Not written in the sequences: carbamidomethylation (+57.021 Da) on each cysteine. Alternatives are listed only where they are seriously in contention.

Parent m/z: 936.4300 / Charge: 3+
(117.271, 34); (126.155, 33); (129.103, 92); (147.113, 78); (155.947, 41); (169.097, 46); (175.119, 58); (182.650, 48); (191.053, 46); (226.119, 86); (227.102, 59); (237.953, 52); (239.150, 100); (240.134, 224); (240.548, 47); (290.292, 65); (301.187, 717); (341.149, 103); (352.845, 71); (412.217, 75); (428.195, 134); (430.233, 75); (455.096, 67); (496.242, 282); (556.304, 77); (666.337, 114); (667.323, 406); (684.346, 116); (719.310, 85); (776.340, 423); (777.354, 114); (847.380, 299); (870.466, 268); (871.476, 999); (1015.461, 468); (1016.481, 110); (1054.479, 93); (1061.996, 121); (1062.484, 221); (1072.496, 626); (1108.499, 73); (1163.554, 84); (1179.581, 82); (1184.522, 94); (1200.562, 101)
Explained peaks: y1 (147.113), y3 (301.187), y4 (430.233), y7 (719.310), y8 (776.340), y9 (847.380), y11 (1015.461), y12 (1072.496), y13 (1200.562), y22++ (1062.484), b6 (684.346), b11 (1179.581), b20++ (1016.481), y1-H2O (129.103), y4-H2O (412.217), y12-H2O (1054.479), b2-H2O (239.150), b2-NH3 (240.134), b3-NH3++ (169.097), b6-H2O (666.337), b6-NH3 (667.323), int(PQ) (226.119), int(PE) (227.102), int(PQMA) (428.195), int(PPVSD) (496.242)
Possible peptides: {"QKPQMAPPVSDPEN[Deamidated]SQGPAAGSSDEPGK": "more likely than not, 75%", "QKPQMAPPVSDPENSQ[Deamidated]GPAAGSSDEPGK": "less likely, 10%", "anything else": "less likely, 15%"}
The doubt is over which residue is modified.
Protein match: Cell division cycle-associated protein 2 (CDCA2, Q69YH5) | Protein positions: 946-973

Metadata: organism=Homo sapiens. The sample: strain: HEK293T; material: cells; method: Q Exactive, data-dependent MS/MS. For digestion, trypsin was used. Fragmentation was carried out by HCD.